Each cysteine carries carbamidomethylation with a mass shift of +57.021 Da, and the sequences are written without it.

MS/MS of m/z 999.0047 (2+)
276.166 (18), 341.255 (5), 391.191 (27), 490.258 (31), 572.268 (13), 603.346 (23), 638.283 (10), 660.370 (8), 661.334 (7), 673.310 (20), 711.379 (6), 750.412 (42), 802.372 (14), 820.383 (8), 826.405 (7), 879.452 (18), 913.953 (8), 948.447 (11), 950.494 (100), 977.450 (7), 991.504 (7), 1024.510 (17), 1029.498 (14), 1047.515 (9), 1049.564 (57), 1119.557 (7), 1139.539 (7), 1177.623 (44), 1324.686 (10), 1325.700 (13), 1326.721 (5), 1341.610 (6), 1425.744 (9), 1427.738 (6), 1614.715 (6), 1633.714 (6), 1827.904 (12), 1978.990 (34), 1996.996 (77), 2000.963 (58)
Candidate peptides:
#1 GLSEGQTFQVAEFIVDTR: 99%
PTMs: none
Chemical formula: C88H137N23O30
Calculated monoisotopic mass: 1995.9902 Da
Share of listed intensity explained: 72%
Bonds covered: 12 of 17
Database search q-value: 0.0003
Protein's organism: Mus musculus
Observed mass: 1995.995 Da
Order not fixed by the main ion series: G1-L2, S3-Q6, T17-R18
Marked peaks: 276.166 y2, 391.191 y3, 490.258 y4, 572.268 b6, 603.346 y5, 673.310 b7, 750.412 y6, 802.372 b8-H2O, 820.383 b8, 879.452 y7, 913.953 y16 2+, 948.447 b9, 950.494 y8, 1029.498 b10-H2O, 1047.515 b10, 1049.564 y9, 1177.623 y10, 1324.686 y11, 1325.700 y11 13C, 1425.744 y12, 1996.996 p

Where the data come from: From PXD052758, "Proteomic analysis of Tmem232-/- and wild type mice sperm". Species of origin: Mus musculus. Recorded for this sample: material: sperm from caudal epididymis; time: 8 weeks old; multiplexed genotypes: Tmem232 knockout and wild type. Proteins were digested with trypsin. What were the spectra measured on? timsTOF Pro. Fragment m/z values are singly charged equivalents where a charge could be assigned, and as recorded otherwise.